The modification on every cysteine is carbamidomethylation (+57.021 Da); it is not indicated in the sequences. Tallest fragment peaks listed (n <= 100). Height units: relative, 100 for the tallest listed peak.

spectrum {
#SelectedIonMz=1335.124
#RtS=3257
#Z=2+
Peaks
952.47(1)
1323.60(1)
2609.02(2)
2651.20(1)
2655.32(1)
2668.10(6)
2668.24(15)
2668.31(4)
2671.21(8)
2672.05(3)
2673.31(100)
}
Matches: {"N[+0.9840]GETTLEGDLIAMGDPNSVTTYNQK": "25%", "NGETTLEGDLIAMGDPNSVTTYNQK at M+1": "10%"}
Observed mass: 2668.233 Da
Ion assignments, assuming the first:
- 1323.60: y12

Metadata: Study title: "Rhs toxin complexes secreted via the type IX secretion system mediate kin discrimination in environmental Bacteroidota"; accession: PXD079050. The origin of the sample is Chryseobacterium nematophagum. Sample conditions: material: culture supernatant (secreted proteins); time: overnight culture; extract: TCA precipitation. Digestion of the proteins employed trypsin. Instrument used: timsTOF HT.